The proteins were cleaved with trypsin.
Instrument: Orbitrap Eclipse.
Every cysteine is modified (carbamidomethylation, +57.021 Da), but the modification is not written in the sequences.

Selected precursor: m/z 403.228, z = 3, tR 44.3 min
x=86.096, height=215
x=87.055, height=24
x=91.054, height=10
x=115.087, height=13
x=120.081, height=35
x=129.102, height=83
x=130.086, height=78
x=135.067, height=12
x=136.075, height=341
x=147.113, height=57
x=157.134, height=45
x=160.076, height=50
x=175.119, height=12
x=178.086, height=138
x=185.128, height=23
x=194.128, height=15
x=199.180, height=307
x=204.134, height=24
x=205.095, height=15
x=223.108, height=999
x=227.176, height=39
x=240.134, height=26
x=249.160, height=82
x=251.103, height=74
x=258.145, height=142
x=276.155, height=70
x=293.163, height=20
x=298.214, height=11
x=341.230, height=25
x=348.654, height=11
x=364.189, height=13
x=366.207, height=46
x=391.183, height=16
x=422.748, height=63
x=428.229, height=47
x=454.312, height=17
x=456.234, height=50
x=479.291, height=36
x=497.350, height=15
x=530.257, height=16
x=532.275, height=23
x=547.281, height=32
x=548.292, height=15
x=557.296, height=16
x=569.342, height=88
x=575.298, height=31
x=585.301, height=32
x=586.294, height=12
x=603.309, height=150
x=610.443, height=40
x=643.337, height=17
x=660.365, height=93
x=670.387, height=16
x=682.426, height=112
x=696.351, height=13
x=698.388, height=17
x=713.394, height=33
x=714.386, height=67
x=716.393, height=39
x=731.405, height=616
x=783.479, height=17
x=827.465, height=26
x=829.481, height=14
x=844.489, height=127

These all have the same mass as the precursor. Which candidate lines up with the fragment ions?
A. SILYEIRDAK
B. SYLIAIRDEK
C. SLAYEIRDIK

Selected: B, SYLIAIRDEK.

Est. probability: 99%
Peak identities: imm L/I at 86.096, y(1)-H2O at 129.102, y(1)-NH3 at 130.086, imm Y at 136.075, y(1) at 147.113, internal IA-CO at 157.134, internal IA at 185.128, internal LI-CO at 199.180, a(2) at 223.108, internal LI at 227.176, b(2) at 251.103, y(2)-H2O at 258.145, y(2) at 276.155, internal LIA at 298.214, internal AIR at 341.230, b(3) at 364.189, y(6)++ at 366.207, y(3) at 391.183, y(7)++ at 422.748, internal IAIR at 454.312, y(8)++ at 479.291, y(4)-NH3 at 530.257, y(4) at 547.281, y(5)-NH3 at 643.337, y(5) at 660.365, y(6)-H2O at 713.394, y(6)-NH3 at 714.386, y(6) at 731.405, y(7)-NH3 at 827.465, y(7) at 844.489